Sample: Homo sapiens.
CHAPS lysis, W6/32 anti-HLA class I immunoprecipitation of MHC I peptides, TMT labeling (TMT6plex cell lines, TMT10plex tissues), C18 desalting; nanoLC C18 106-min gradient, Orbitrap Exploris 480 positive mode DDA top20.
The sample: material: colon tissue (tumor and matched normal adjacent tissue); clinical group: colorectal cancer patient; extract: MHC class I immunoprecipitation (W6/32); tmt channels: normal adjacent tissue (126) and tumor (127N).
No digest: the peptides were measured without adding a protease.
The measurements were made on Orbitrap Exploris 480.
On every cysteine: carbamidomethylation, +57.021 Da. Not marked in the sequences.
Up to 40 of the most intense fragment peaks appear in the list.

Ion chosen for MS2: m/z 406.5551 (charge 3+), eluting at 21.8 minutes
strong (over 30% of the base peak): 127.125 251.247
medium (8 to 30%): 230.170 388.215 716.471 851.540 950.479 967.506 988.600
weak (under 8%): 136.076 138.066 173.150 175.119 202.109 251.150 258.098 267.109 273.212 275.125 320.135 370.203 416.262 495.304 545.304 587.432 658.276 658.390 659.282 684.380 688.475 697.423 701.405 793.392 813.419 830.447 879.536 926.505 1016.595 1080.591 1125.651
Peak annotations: 416.262 (y3 +QRL) | 658.390 (y5 +EL) | 1080.591 (y8 +HER) | 275.125 (b2 +HH) | 138.066 (b2²⁺) | 926.505 (y7-NH3)
Rank 1: HHERELQRL, fairly high
Intensity explained: 5%
Cleavages seen: 4 of 8
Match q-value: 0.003
Protein's organism: Homo sapiens
Precursor neutral mass: 1216.643 Da